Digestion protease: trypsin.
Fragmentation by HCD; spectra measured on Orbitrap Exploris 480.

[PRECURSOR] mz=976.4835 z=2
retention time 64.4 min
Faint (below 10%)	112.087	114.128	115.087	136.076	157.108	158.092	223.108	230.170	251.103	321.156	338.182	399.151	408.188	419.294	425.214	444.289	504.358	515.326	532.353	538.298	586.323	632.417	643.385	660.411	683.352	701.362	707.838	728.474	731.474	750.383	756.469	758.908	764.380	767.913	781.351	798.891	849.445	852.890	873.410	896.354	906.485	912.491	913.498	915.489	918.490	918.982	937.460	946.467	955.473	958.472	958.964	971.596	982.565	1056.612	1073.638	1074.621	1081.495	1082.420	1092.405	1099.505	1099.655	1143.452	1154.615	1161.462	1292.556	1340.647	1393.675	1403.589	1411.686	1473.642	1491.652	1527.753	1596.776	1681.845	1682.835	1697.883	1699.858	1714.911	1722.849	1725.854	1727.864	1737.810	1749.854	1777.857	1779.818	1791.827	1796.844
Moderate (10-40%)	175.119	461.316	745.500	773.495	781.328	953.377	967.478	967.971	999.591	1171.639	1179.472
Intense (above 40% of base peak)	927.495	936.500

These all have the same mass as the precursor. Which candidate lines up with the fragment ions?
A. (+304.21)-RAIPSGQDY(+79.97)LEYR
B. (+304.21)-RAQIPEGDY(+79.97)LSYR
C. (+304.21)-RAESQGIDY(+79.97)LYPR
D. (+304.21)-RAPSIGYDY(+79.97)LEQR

(B)
Counting the matched b and y ions gives 6 for A, 23 for B, 5 for C and 5 for D.

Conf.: 0.99
Peaks accounted for: prec-H3PO4(2+) at 927.495, b8 at 1171.639, prec-NH3(2+) at 967.971, y9 at 1179.472, y5 at 781.328, a4 at 745.500, prec-H2O(2+) at 967.478, y1 at 175.119, b4 at 773.495, y7 at 953.377, b6 at 999.591, b1 at 461.316, y12 at 1491.652, b8(2+) at 586.323, b3 at 660.411, b4-NH3 at 756.469, y2 at 338.182, b3-NH3 at 643.385, y10 at 1292.556, b11-H2O(2+) at 798.891, a6 at 971.596, y11-NH3 at 1403.589, y3 at 425.214, immonium R-NH3 at 112.087, b9(2+) at 707.838, a3 at 632.417, b10(2+) at 764.380, y9-H2O at 1161.462, b2 at 532.353, immonium Y at 136.076, y2-NH3 at 321.156, y3-NH3 at 408.188, a2 at 504.358, b11-H2O at 1596.776, a12 at 1749.854, b12 at 1777.857, int PEGD at 399.151, y1-NH3 at 158.092, b7 at 1056.612, b2-NH3 at 515.326, y6 at 896.354, b10 at 1527.753, y12-H2O at 1473.642, y1-H2O at 157.108, y4 at 538.298, y8 at 1082.420, int SY-CO at 223.108, int SY at 251.103, b6-NH3 at 982.565, b8-NH3 at 1154.615